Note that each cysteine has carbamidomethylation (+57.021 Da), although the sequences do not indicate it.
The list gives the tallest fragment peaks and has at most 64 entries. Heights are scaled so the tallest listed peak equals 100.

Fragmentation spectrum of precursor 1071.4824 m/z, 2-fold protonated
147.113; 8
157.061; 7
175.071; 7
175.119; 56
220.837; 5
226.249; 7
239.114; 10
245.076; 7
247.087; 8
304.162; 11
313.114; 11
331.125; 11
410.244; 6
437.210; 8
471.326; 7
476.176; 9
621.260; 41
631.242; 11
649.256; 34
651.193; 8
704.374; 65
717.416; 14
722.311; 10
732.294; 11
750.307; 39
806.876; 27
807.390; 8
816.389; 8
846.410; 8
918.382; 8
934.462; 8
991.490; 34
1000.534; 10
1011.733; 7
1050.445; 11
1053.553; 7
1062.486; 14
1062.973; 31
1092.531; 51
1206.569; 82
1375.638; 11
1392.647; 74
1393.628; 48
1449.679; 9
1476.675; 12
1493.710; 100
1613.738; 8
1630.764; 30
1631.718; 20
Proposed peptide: SSSSYHTWNTGTEGPFVER - 99%
Modified residues: none; Chemical formula: C93H132N26O33; Monoisotopic mass: 2140.9450 Da; Mass error: +2.4 ppm; Cleavages seen: 11 of 18; Protein: Gem-associated protein 5 (GEMIN5, Q8TEQ6); Residues the ladder does not order: S3-Y5, T12-E13, G14-V17
Annotated peaks: 1493.71 (y13), 1206.57 (y11), 1392.65 (y12), 704.37 (y6), 175.12 (y1), 1092.53 (y10), 621.26 (a6), 750.31 (b7), 649.26 (b6), 991.49 (y9), 1062.97 (precursor-NH3(2+)), 1630.76 (y14), 806.88 (y14-H2O(2+)), 1062.49 (precursor-H2O(2+)), 1476.68 (y13-NH3), 331.13 (b4-H2O), 304.16 (y2), 631.24 (b6-H2O), 1050.45 (b9), 732.29 (b7-H2O), 1375.64 (y12-NH3), 722.31 (a7), 239.11 (int HT), 1613.74 (y14-NH3), 918.38 (b8-H2O), 934.46 (y8), 816.39 (y7-NH3), 175.07 (b2), 157.06 (b2-H2O)

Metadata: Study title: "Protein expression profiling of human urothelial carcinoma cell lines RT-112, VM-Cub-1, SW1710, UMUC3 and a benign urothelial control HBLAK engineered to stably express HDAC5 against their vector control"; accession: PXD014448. In terms of species, the sample is from Homo sapiens. Experimental condition: strain: UM-UC-3; material: cultured cells; genotype: HDAC5 overexpression (lentiviral); health: urothelial carcinoma; medium: DMEM GlutaMAX with 10% fetal calf serum. The peptides come from proteins digested with trypsin. Instrument: Q Exactive (fragmentation by HCD).